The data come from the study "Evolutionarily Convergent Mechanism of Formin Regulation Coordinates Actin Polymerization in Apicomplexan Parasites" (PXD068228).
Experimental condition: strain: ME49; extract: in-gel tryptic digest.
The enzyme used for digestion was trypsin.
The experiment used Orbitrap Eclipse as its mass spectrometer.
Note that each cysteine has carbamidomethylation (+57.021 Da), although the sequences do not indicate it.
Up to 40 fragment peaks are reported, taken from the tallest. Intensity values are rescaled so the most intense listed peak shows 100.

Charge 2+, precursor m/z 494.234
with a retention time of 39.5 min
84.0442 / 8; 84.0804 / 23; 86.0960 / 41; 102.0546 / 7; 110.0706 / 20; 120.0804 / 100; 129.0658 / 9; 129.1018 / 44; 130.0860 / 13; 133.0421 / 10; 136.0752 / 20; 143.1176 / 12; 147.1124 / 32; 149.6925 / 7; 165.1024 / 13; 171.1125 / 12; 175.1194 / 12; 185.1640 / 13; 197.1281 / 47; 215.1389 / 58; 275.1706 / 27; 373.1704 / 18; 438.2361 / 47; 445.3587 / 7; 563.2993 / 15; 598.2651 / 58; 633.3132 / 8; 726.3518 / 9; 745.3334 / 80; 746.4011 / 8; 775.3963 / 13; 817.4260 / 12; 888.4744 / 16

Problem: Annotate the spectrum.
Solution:
mz,ion
147.1124,y(1)
275.1706,y(3)
438.2361,y(4)
598.2651,y(5)
745.3334,y(6)
373.1704,y(6)(2+)
129.1018,y(1)-18
130.0860,y(1)-17
102.0546,a(1)
215.1389,a(2)
129.0658,int. GA
84.0442,immonium E-18
84.0804,immonium K-17
86.0960,immonium L/I
120.0804,immonium F
133.0421,immonium C(cam)
136.0752,immonium Y

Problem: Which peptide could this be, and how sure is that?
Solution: {"EIFCYGAK": "very high"}

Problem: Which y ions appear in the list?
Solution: y1, y3, y4, y5 and y6.

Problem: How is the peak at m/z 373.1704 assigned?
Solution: m/z 373.1704 is labelled y(6)(2+), which refers to the last 6 residues (FCYGAK), charge 2+.